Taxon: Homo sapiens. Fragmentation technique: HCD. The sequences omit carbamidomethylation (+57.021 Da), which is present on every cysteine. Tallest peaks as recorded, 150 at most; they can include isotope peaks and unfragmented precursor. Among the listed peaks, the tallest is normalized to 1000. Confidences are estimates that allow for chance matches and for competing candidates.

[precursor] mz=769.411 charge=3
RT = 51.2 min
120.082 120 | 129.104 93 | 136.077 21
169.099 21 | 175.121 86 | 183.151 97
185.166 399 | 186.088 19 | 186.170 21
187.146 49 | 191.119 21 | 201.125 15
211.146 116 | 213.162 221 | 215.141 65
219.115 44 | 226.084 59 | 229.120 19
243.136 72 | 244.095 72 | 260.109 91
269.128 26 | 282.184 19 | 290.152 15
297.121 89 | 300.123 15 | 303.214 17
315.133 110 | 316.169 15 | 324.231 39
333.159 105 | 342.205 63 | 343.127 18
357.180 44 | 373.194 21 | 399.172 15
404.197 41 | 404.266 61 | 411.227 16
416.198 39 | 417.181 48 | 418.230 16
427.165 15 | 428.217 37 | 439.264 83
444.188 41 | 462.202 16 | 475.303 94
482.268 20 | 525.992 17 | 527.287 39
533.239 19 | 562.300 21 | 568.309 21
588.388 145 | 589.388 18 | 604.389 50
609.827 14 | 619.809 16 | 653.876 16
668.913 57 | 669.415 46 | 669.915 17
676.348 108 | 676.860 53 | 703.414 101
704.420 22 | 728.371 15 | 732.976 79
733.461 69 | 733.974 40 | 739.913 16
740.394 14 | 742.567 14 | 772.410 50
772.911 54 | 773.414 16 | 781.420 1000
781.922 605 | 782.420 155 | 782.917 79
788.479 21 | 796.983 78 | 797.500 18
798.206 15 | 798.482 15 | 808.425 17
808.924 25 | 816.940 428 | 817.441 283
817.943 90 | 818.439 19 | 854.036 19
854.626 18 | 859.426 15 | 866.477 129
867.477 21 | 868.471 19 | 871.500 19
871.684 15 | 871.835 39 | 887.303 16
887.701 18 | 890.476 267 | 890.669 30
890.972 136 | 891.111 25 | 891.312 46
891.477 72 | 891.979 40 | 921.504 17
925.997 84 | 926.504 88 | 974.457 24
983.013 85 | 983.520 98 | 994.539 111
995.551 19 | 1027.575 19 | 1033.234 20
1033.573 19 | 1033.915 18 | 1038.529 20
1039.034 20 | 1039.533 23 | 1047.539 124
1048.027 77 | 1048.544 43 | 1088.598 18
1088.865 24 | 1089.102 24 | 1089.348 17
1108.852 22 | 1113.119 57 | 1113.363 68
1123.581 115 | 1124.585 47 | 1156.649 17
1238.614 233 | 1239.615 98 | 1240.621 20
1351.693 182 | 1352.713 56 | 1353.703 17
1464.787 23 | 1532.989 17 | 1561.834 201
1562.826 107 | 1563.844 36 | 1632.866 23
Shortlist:
1) VLENAFAPLLDEQYDLATKR (prob. 0.99)
Calculated mass: 2305.1954 Da
Matched intensity: 78%
Bonds covered: 18 of 19
Source protein: Golgi phosphoprotein 3 (GOLPH3, Q9H4A6)
Observed mass: 2305.211 Da
Annotation: 781.420 (y13^2+), 781.922 (y13^2+ isotope), 816.940 (y14^2+), 185.166 (a2), 817.441 (y14^2+ isotope), 890.476 (y15^2+), 1238.614 (y10), 213.162 (b2), 1561.834 (y13), 1351.693 (y11), 782.420 (y13^2+ 2nd isotope), 588.388 (y5), 890.972 (y15^2+ isotope), 866.477 (y7), 1047.539 (y18^2+), 120.082 (F immonium), 211.146 (int(PL)), 1123.581 (y9), 994.539 (y8), 315.133 (int(ENA)), 676.348 (y11^2+), 1562.826 (y13 isotope), 333.159 (int(NAF)), 703.414 (y6), 983.520 (y17^2+ isotope), 1239.615 (y10 isotope), 183.151 (int(PL-CO)), 475.303 (y4), 817.943 (y14^2+ 2nd isotope), 297.121 (int(ENA-H2O)), 926.504 (y16^2+ isotope), 175.121 (y1), 983.013 (y17^2+), 925.997 (y16^2+), 782.917 (y13^2+ 3rd isotope), 891.477 (y15^2+ 2nd isotope), 243.136 (int(LE)), 244.095 (int(EN)), 215.141 (int(LE-CO)), 342.205 (b3), 404.266 (y3), 226.084 (int(EN-H2O)), 772.911 (y13-NH3^2+), 772.410 (y13-H2O^2+), 1124.585 (y9 isotope), 357.180 (int(LEN)), 219.115 (int(AF)), 404.197 (int(NAFA)), 891.979 (y15^2+ 3rd isotope), 527.287 (b5), 324.231 (int(PLL)), 428.217 (int(LENA)), 808.924 (y14-NH3^2+ isotope), 1464.787 (y12), 1632.866 (y14), 1039.533 (y18-H2O^2+ 2nd isotope), 704.420 (y6 isotope), 867.477 (y7 isotope), 169.099 (int(AP)), 186.170 (a2 isotope), 562.300 (y9^2+), 136.077 (Y immonium), 191.119 (int(AF-CO)), 1240.621 (y10 2nd isotope), 1038.529 (y18-H2O^2+), 1039.034 (y18-H2O^2+ isotope), 229.120 (int(LD)), 186.088 (int(NA)), 818.439 (y14^2+ 3rd isotope), 282.184 (int(APL)), 589.388 (y5 isotope), 808.425 (y14-NH3^2+), 303.214 (y2), 773.414 (y13-NH3^2+ isotope), 619.809 (y10^2+), 462.202 (int(ENAF)), 316.169 (int(FAP)), 728.371 (b7-NH3), 201.125 (int(LD-CO)), 290.152 (int(AFA))